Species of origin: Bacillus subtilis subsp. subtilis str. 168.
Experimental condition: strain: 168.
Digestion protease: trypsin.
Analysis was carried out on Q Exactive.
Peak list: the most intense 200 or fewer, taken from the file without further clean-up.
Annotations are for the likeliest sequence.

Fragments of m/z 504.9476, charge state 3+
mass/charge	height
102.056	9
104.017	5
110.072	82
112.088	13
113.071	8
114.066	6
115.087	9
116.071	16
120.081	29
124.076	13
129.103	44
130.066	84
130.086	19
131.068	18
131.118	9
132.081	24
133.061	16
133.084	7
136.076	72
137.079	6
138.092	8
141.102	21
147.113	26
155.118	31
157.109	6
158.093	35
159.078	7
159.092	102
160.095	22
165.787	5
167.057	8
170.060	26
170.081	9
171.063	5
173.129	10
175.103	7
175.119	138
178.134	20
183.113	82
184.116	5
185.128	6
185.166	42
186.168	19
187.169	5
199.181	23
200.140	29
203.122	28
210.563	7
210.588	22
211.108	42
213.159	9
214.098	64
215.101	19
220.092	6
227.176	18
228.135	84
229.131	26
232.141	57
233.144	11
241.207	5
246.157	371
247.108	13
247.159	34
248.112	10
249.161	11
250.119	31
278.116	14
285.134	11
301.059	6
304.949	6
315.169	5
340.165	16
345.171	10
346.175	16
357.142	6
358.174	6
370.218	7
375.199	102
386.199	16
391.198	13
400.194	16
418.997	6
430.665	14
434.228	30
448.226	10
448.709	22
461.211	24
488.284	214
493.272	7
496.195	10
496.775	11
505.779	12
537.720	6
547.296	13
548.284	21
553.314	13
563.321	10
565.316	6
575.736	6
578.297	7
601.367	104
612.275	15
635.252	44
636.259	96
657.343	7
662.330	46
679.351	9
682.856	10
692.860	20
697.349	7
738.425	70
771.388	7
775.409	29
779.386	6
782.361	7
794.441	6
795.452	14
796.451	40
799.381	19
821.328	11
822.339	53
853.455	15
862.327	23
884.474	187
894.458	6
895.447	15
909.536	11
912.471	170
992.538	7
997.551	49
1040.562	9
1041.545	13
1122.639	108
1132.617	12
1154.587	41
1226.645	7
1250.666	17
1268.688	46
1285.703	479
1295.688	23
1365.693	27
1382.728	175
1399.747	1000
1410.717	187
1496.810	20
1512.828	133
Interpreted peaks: 102.056 immonium E; 110.072 immonium H; 112.088 immonium R-NH3; 136.076 immonium Y; 137.079 immonium Y isotope; 157.109 y1-H2O; 158.093 y1-NH3; 175.119 y1; 199.181 internal LI-CO; 200.140 a2; 211.108 b2-NH3; 227.176 internal LI; 228.135 b2; 229.131 y2-NH3; 246.157 y2; 247.159 y2 isotope; 250.119 internal NY-CO; 278.116 internal NY; 358.174 y3-NH3; 375.199 y3; 391.198 b3; 448.226 b7-NH3^2+; 488.284 y4; 547.296 internal NYLR; 548.284 internal YLRD; 553.314 y9-NH3^2+; 601.367 y5; 738.425 y6; 775.409 b6; 853.455 y7; 884.474 a7; 894.458 b7-H2O; 895.447 b7-NH3; 912.471 b7; 992.538 y8-NH3; 1122.639 y9; 1250.666 b10-NH3; 1268.688 y10-NH3; 1285.703 y10; 1382.728 y11-NH3; 1399.747 y11; 1512.828 precursor
Suggested sequence: INYLRDHLIEAR
Estimated confidence: secure
Next best: n/a
Elemental formula: C67H109N21O19; Monoisotopic mass: 1511.8209 Da; Mass error: +0.1 ppm; Matched intensity: 65%; Taxon: Bacillus subtilis; Order not fixed by the main ion series: L4-R5